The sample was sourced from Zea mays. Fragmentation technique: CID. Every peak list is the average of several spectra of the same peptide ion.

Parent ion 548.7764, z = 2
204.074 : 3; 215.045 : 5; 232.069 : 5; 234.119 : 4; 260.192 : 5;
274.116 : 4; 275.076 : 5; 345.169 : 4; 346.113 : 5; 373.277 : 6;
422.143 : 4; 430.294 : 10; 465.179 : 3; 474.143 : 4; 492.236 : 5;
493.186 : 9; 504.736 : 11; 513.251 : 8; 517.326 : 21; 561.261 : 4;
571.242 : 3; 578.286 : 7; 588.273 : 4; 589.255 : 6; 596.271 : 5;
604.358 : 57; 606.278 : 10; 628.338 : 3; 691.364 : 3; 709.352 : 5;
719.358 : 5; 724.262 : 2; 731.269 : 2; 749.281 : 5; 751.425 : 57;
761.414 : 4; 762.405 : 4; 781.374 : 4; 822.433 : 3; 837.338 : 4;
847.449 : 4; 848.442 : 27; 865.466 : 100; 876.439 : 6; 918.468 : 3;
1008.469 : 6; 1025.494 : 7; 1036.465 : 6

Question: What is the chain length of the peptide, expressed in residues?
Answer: Peptide length = 10 residues.

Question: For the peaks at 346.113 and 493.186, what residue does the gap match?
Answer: The gap amounts to 147.073; the matching residue is phenylalanine (F) at residue mass 147.068.

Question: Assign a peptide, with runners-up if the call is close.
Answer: AC[Carbamidomethyl]NFSSGLIK (99%)

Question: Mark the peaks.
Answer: 865.466 -> y8 | 604.358 -> y6 | 751.425 -> y7 | 848.442 -> y8-NH3 | 517.326 -> y5 | 504.736 -> y9-NH3++ | 430.294 -> y4 | 493.186 -> b4 | 513.251 -> y9++ | 1025.494 -> y9 | 1008.469 -> y9-NH3 | 373.277 -> y3 | 260.192 -> y2 | 346.113 -> b3 | 275.076 -> internal-C[Carbamidomethyl]N | 232.069 -> b2 | 847.449 -> y8-H2O | 837.338 -> b8 | 345.169 -> internal-SSGL | 422.143 -> internal-C[Carbamidomethyl]NF | 204.074 -> a2 | 465.179 -> a4 | 724.262 -> b7

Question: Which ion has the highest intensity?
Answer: The ion y8 gives the peak at m/z 865.466; it corresponds to the last 8 residues (NFSSGLIK), charge 1+.

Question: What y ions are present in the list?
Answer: y2, y3, y4, y5, y6, y7, y8 and y9.

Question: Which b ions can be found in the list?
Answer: b2, b3, b4, b7 and b8.

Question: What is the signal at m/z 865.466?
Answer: The annotation at m/z 865.466 is y8, which stands for the last 8 residues (NFSSGLIK), charge 1+.